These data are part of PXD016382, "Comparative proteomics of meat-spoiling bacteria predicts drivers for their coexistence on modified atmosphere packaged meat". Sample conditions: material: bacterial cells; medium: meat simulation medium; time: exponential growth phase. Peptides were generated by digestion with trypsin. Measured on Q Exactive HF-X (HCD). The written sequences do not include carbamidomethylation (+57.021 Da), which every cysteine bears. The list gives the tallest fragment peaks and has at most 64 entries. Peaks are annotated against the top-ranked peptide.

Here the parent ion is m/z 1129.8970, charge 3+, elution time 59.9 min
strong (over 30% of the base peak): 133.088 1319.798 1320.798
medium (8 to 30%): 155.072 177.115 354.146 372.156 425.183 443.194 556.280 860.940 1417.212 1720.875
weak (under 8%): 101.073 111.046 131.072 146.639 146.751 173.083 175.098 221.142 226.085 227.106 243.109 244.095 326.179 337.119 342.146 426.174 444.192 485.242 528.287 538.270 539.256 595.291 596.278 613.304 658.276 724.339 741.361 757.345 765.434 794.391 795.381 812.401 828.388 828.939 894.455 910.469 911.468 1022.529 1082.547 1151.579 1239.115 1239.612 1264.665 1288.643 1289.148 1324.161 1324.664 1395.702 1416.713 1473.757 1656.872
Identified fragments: y6 765.434, y8 +QE 1022.529, y9 +E 1151.579, y10 +I 1264.665, y11 +M 1395.702, y14 +PEV 1720.875, y14^2 860.940, y15^2 +V 910.469, y21^2 1239.115, y22^2 +V 1288.643, y23^2 +A 1324.161, y25^2 +GQ 1416.713, b2 +EN 244.095, b3 +Q 372.156, b4 +A 443.194, b5 +L 556.280, b6 +G 613.304, b7 +Q 741.361, b8 +A 812.401, b9 +V 911.468, y14-CH4SO 1656.872, y14-CH4SO^2 828.939, b2-H2O 226.085, b3-H2O 354.146, b4-H2O 425.183, b4-NH3 426.174, b5-H2O 538.270, b5-NH3 539.256, b6-H2O 595.291, b6-NH3 596.278, b7-NH3 724.339, b8-H2O 794.391, b8-NH3 795.381, a5 528.287, imm(Q) 101.073, y21^2 M+1 1239.612, y22^2 M+1 1289.148, y23^2 M+1 1324.664, y25^2 M+1 1417.212
Peptide call: ENQALGQAVENAEVDVPEVMIEQETEM(ox)LKK, probability 99%
Molecular formula: C142H235N37O54S2 | Precursor error: +13.9 ppm | Share of listed intensity explained: 46% | Cleavages seen: 15 of 29 | From protein: Trigger factor (tig, A0A1D2L5E3) | Residues: 288-317 | Taxon: Brochothrix thermosphacta | Neutral mass: 3386.669 Da | Order taken from the database: E1-N2, E10-D15, P17-V19, Q23-E24, T25-K30